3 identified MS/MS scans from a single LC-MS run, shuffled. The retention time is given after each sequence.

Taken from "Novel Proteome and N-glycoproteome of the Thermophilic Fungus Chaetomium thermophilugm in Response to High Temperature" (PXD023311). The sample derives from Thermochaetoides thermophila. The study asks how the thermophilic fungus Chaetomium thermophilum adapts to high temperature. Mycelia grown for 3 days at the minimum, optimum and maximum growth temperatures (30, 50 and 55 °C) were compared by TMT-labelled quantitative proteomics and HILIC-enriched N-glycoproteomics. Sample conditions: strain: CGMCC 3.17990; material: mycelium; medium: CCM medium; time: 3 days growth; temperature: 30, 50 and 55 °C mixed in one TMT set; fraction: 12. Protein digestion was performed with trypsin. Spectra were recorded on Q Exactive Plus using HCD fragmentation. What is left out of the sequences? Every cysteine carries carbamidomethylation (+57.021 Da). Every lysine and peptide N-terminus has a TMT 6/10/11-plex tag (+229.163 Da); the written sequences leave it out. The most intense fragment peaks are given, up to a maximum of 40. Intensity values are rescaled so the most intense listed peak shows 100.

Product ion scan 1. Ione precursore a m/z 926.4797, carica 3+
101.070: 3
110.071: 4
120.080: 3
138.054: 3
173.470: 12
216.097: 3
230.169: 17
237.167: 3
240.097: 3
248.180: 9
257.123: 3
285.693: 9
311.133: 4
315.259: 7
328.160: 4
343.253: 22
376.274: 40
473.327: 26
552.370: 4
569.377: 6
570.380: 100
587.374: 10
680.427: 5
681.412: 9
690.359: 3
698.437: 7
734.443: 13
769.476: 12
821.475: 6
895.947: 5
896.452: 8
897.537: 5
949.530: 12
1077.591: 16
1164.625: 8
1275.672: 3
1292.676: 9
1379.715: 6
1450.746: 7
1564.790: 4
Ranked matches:
- IPFFSQQSQSANSTQQAQPPK (confidence 0.90)
Assigned peaks:
570.380 → y3
376.274 → y1
473.327 → y2
343.253 → b1
230.169 → whole tag
1077.591 → b7
734.443 → b4
949.530 → b6
769.476 → y5
587.374 → b3
285.693 → y3^2+
681.412 → y4-NH3
1292.676 → b9
1164.625 → b8
315.259 → a1
1450.746 → b11
698.437 → y4
1379.715 → b10
821.475 → b5
897.537 → y6
680.427 → y4-H2O
1564.790 → b12
552.370 → y3-H2O
328.160 → internal QQA
237.167 → y2^2+
216.097 → internal SQ
257.123 → internal QQ
101.070 → imm(Q)
120.080 → imm(F)
Retention time: 27.0 min

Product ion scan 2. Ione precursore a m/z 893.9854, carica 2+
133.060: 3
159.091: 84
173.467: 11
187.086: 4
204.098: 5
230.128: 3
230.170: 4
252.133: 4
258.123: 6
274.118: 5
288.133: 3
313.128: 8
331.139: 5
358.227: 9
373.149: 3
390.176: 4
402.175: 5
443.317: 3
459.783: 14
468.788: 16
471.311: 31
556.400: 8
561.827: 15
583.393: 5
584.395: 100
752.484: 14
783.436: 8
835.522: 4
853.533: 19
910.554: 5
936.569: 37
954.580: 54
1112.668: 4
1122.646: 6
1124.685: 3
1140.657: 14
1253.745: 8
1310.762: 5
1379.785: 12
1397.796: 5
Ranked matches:
- QLIPATTWLGSWAN (confidence 0.99)
Assigned peaks:
584.395 → b3
159.091 → imm(W)
954.580 → b7
936.569 → b7-H2O
471.311 → b2
853.533 → b6
752.484 → b5
1140.657 → b8
1379.785 → b11-H2O
358.227 → b1
1253.745 → b9
313.128 → internal GSW-H2O
556.400 → a3
258.123 → internal WA
1122.646 → b8-H2O
274.118 → internal SW
402.175 → internal GSWA
331.139 → internal GSW
1397.796 → b11
204.098 → y2
1310.762 → b10
835.522 → b6-H2O
1112.668 → a8
390.176 → y3
230.170 → whole tag
230.128 → internal WA-CO
133.060 → y1
373.149 → y3-NH3
288.133 → internal TW
443.317 → a2
Retention time: 36.1 min

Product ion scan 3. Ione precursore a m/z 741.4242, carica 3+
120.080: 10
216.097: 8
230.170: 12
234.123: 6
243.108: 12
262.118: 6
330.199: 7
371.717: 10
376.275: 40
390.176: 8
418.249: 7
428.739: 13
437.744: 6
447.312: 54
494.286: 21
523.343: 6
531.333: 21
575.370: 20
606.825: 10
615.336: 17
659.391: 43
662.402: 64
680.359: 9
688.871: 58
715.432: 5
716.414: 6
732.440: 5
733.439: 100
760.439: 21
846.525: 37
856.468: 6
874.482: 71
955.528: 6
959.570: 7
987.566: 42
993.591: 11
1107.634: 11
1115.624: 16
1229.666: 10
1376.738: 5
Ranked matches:
- STLQTNIQNFIASQAK (confidence 0.99)
Assigned peaks:
733.439 → y5
874.482 → b6
662.402 → y4
447.312 → y2
659.391 → b4
987.566 → b7
376.275 → y1
846.525 → y6
760.439 → b5
531.333 → b3
575.370 → y3
1115.624 → b8
230.170 → whole tag
243.108 → internal QN
1107.634 → y8
993.591 → y7
1229.666 → b9
120.080 → imm(F)
216.097 → internal TN
390.176 → internal QNF
418.249 → b2
959.570 → a7
262.118 → internal NF
716.414 → y5-NH3
234.123 → internal NF-CO
856.468 → b6-H2O
1376.738 → b10
715.432 → y5-H2O
732.440 → a5
Retention time: 32.4 min